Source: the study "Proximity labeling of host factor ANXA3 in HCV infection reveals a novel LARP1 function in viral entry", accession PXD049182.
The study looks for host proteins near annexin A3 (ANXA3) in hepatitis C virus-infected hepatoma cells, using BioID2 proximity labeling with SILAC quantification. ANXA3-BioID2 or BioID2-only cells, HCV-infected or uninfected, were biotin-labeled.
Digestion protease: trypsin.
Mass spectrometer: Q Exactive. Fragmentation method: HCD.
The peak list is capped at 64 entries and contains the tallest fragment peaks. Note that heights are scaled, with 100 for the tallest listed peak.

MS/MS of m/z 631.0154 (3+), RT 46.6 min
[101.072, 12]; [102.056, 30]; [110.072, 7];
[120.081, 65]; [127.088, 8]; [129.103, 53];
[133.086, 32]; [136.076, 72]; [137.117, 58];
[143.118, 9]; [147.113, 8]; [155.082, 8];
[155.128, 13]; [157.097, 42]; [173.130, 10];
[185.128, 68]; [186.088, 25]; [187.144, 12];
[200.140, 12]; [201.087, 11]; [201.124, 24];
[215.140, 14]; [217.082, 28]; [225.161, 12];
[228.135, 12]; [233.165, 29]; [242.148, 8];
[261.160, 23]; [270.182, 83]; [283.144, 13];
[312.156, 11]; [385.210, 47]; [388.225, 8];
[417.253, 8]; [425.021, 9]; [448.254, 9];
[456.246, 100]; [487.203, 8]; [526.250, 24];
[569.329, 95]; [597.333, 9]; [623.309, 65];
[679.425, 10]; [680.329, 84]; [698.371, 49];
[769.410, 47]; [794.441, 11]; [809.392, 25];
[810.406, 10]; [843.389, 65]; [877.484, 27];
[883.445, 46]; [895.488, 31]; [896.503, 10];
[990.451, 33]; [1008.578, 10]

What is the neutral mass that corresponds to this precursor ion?
1890.024 Da, obtained as 3 × (m/z − 1.00728).

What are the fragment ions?
y1 185.128 | y3 385.210 | y4 456.246 | y5 569.329 | y6 698.371 | y7 769.410 | y8 883.445 | b6 679.425 | b7 794.441 | b8 895.488 | b8^2 448.254 | b9 1008.578 | b11^2 597.333 | b8-H2O 877.484 | Q immonium 101.072 | E immonium 102.056

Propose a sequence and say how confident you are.
K(+8.01)TTLQVDTLNAELAAER(+10.01), firm

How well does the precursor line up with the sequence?
From the calculated m/z, 631.0132, an error of +3.5 ppm follows.